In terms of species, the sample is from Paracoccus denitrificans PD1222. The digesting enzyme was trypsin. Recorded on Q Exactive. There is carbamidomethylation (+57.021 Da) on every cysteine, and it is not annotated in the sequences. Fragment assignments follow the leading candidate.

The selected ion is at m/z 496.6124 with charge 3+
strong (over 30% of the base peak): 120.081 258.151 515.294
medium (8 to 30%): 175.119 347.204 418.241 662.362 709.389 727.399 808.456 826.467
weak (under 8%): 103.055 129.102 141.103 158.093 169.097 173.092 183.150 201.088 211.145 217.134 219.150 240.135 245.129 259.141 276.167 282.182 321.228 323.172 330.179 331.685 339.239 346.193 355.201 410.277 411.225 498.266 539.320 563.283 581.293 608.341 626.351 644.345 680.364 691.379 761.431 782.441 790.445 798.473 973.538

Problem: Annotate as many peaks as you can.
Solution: 120.081 = F immonium | 141.103 = int. PA-CO | 158.093 = y1-NH3 | 169.097 = int. PA | 173.092 = int. AT | 175.119 = y1 | 183.150 = int. PL-CO | 201.088 = int. AE | 211.145 = int. PL | 217.134 = int. FP-CO | 240.135 = int. PAA | 245.129 = int. FP | 258.151 = y5 2+ | 259.141 = y2-NH3 | 276.167 = y2 | 282.182 = int. PLA | 321.228 = b3-H2O | 323.172 = y6-NH3 2+ | 330.179 = y3-NH3 | 331.685 = y6 2+ | 339.239 = b3 | 347.204 = y3 | 355.201 = b7-H2O 2+ | 410.277 = b4 | 411.225 = int. PLAE | 418.241 = y4 | 498.266 = y5-NH3 | 515.294 = y5 | 539.320 = b5 | 608.341 = b6-H2O | 626.351 = b6 | 662.362 = y6 | 680.364 = y13 2+ | 709.389 = b7-H2O | 727.399 = b7 | 761.431 = y7 | 798.473 = a8 | 808.456 = b8-H2O | 826.467 = b8 | 973.538 = b9

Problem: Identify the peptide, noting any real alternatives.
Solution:
1. KPLAESTVFPAATR, 99%

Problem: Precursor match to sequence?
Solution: Calculated m/z 496.6121 implies an error of +0.7 ppm.

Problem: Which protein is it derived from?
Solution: Large ribosomal subunit protein uL3 (rplC, A1B027), residues 211 to 224.

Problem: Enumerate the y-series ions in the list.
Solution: y1, y2, y3, y4, y5, y6, y7 and y13.